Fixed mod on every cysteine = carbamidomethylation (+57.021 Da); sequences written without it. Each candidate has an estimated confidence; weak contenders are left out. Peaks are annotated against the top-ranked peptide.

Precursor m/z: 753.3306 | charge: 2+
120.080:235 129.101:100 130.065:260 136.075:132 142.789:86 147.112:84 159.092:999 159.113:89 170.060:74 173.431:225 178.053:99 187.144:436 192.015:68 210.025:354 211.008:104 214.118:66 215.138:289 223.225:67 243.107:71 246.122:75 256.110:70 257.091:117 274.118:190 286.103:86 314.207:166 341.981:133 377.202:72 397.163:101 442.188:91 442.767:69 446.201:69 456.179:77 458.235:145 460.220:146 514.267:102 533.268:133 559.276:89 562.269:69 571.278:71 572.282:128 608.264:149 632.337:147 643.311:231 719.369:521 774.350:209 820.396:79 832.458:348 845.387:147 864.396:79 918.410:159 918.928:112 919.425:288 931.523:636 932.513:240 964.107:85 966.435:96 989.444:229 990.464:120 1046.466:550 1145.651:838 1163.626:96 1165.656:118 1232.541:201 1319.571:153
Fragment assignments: immonium W (159.092), a2 (246.122), b2-H2O (256.110), b2 (274.118), b3-H2O (442.188), y4 (458.235), y5 (572.282), y12-NH3²⁺ (608.264), y6 (643.311), y7 (774.350), y8 (845.387), y10 (989.444), y11 (1046.466), y12 (1232.541), y13 (1319.571)
Top hit: WSWGGSAMANSESK[+8.0142] (99%)
Modified residues: a heavy SILAC label on K14
Chemical formula: C58[13C]6H92N16[15N]2O22S
Error: -2.0 ppm
Measured neutral mass: 1504.647 Da

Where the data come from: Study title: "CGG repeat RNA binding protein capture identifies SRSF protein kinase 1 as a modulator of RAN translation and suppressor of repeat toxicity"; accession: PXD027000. This sample is of Homo sapiens origin. Proteolysis was carried out with trypsin. Measured on Orbitrap Fusion (HCD).